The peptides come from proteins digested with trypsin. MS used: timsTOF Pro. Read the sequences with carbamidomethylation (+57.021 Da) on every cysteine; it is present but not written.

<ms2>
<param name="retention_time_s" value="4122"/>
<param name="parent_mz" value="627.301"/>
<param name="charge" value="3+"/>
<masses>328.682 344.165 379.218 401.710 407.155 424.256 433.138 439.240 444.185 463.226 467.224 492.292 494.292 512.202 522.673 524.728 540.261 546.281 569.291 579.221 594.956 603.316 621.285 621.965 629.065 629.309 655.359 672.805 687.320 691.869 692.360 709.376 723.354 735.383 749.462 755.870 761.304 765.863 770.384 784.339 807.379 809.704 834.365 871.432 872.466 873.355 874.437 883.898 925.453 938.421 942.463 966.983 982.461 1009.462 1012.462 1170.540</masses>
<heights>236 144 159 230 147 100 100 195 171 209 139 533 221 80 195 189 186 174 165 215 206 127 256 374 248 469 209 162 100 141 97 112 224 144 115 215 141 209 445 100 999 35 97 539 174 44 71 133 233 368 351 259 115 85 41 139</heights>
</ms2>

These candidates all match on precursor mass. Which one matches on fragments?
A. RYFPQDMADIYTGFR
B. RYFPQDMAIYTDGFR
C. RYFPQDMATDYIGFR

The answer is C.

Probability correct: 0.99
Annotated peaks: 492.292 = y4+ | 655.359 = y5+ | 770.384 = y6+ | 871.432 = y7+ | 942.463 = y8+ | 692.360 = b5+ | 807.379 = b6+ | 938.421 = b7+ | 1009.462 = b8+ | 925.453 = y8-NH3+ | 463.226 = y8-NH3++ | 1170.540 = y10-H2O+ | 546.281 = b4-H2O+ | 439.240 = a3+ | 621.285 = p-H2O+++